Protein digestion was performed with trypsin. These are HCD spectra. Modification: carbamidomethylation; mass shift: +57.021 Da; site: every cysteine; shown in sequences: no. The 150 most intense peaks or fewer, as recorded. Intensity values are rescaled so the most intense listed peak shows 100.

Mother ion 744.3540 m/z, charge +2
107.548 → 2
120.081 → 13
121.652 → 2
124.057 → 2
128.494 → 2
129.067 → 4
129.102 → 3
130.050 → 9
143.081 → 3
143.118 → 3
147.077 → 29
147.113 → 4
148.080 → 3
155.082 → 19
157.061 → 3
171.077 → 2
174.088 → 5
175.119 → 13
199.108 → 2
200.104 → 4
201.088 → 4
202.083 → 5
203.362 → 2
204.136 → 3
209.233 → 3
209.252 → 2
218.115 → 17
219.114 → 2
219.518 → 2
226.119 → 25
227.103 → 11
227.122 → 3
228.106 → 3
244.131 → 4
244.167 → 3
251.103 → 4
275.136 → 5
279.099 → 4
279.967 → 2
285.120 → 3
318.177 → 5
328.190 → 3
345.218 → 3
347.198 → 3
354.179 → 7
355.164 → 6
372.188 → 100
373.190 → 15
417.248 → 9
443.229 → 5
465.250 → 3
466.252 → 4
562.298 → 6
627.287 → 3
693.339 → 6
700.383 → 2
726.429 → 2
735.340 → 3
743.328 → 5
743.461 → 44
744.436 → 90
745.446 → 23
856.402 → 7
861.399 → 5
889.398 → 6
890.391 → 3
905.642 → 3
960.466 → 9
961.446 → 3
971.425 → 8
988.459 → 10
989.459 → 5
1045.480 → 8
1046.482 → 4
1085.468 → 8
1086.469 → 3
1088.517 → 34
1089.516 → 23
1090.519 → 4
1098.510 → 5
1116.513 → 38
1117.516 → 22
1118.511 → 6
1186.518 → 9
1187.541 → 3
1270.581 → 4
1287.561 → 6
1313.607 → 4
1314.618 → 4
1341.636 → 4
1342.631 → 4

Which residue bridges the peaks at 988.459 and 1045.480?
Gap: 57.021 | Match: glycine (G) | Residue mass: 57.021

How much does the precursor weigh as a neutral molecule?
First m/z − 1.00728, then × 2: 1486.693 Da.

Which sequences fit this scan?
EREGMSQAVGAPGAQ
Conf.: 99%

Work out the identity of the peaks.
y4 372.19, b11 1116.51, a11 1088.52, y1 147.08, int(GAP) 226.12, a11 isotope 1089.52, b11 isotope 1117.52, int(PG) 155.08, y2 218.12, y4 isotope 373.19, b9 988.46, y1-NH3 130.05, a9 960.47, b10 1045.48, b9-NH3 971.43, y4-H2O 354.18, y4-NH3 355.16, b11 2nd isotope 1118.51, b8 889.40, y3 275.14, b11-H2O 1098.51, b9 isotope 989.46, y5 443.23, b14 isotope 1342.63, y2-H2O 200.10, b13 1270.58, b10 isotope 1046.48, y1-H2O 129.07, a11 2nd isotope 1090.52, y2-NH3 201.09, b14 1341.64, b13-NH3^2 627.29, precursor-H2O^2 735.34, int(GAP) isotope 227.12, y1 isotope 148.08